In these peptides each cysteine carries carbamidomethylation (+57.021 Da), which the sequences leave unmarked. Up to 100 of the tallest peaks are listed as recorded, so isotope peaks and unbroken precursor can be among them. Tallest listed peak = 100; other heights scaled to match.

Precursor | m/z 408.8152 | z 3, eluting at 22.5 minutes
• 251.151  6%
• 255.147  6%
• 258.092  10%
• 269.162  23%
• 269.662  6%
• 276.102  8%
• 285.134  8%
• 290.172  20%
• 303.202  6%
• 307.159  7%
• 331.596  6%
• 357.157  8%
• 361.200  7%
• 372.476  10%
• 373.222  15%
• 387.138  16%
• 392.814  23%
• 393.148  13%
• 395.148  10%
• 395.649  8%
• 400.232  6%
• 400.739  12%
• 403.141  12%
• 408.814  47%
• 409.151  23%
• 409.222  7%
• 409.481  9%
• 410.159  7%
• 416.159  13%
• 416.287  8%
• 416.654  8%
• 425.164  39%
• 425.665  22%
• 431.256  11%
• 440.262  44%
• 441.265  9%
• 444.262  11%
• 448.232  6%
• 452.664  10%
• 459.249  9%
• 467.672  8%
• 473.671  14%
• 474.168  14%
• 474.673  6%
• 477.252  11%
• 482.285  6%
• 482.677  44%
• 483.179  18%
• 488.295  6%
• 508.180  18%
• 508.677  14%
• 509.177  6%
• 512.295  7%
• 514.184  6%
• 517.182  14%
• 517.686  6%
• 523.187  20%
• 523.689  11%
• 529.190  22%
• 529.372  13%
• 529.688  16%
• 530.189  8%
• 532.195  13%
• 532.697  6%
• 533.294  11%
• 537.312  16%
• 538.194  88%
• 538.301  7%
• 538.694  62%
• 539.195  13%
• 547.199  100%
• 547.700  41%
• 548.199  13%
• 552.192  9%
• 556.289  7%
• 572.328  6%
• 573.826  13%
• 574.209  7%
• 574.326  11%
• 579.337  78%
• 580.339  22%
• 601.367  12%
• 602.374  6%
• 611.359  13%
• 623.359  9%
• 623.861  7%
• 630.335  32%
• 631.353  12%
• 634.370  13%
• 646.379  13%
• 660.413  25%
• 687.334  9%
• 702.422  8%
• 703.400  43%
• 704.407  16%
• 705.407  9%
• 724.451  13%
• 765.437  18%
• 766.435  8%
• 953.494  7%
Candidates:
1. MEDFESSWR and a calcium ion in place of two protons (+37.947 Da), position not fixed by the fragments [0.90]
Protein: Propionyl-CoA carboxylase, alpha subunit (pccA, Q1DDA2) | Residues: 176-184 | Protein's organism: Myxococcus xanthus
What each peak is: 361.200 y2, 448.232 y3, 425.164 y6(2+), 482.677 y7(2+), 547.199 y8(2+), 523.187 b4, 416.159 y6-18(2+), 416.654 y6-17(2+), 473.671 y7-18(2+), 538.194 y8-18(2+), 403.141 p-17(3+), 408.814 p(3+), 409.151 p(3+)+i, 409.481 p(3+)+2i, 425.665 y6(2+)+i, 474.168 y7-18(2+)+i, 474.673 y7-18(2+)+2i, 483.179 y7(2+)+i, 538.694 y8-18(2+)+i, 539.195 y8-18(2+)+2i, 547.700 y8(2+)+i, 548.199 y8(2+)+2i

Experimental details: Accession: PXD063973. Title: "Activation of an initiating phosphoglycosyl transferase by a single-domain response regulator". Species of origin: Myxococcus xanthus DK 1622. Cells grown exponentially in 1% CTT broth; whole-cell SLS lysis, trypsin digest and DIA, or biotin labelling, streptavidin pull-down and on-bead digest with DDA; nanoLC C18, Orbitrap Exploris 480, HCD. Conditions of this sample: strain: DK1622 background; material: cells. Protease: trypsin. Spectra were recorded on Orbitrap Exploris 480 using HCD fragmentation.